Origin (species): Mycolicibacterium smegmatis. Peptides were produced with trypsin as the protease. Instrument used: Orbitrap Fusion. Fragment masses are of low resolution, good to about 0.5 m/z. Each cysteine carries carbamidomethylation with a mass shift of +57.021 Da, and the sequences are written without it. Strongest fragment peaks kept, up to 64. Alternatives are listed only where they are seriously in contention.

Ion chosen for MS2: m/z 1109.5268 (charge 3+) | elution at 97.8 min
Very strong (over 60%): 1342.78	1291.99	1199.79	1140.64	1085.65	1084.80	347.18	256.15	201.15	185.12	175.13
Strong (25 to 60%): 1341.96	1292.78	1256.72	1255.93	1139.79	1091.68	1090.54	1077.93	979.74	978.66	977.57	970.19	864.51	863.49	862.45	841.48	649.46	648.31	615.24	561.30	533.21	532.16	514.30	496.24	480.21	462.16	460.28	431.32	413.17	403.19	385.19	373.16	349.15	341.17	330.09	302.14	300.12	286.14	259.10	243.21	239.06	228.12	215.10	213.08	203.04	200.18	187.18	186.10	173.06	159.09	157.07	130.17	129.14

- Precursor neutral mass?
  Applying (m/z − 1.00728) × 3 yields 3325.559 Da.

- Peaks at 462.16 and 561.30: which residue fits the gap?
  Peak-to-peak difference 99.14; matches valine (V), residue mass 99.07.

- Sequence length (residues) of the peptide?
  Residues: 30.

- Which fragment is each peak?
  m/z 175.13: y1 +R
m/z 347.18: y3 +TA
m/z 462.16: y4 +D
m/z 561.30: y5 +V
m/z 648.31: y6 +S
m/z 862.45: y8 +TL
m/z 977.57: y9 +D
m/z 1090.54: y10 +L
m/z 1084.80: y19(2+)
m/z 1255.93: y22(2+) +LTQ
m/z 1341.96: y24(2+) +TA
m/z 203.04: b2 +TT
m/z 403.19: b4 +AE
m/z 532.16: b5 +E
m/z 1256.72: b12
m/z 157.07: y1-H2O
m/z 228.12: y2-H2O
m/z 185.12: b2-H2O
m/z 256.15: b3-H2O
m/z 385.19: b4-H2O
m/z 159.09: imm. W
m/z 978.66: y9 iso1
m/z 1091.68: y10 iso1

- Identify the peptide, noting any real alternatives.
  - TTAEEITALTQPNHPDDWTDLDTLSVDTAR (99%)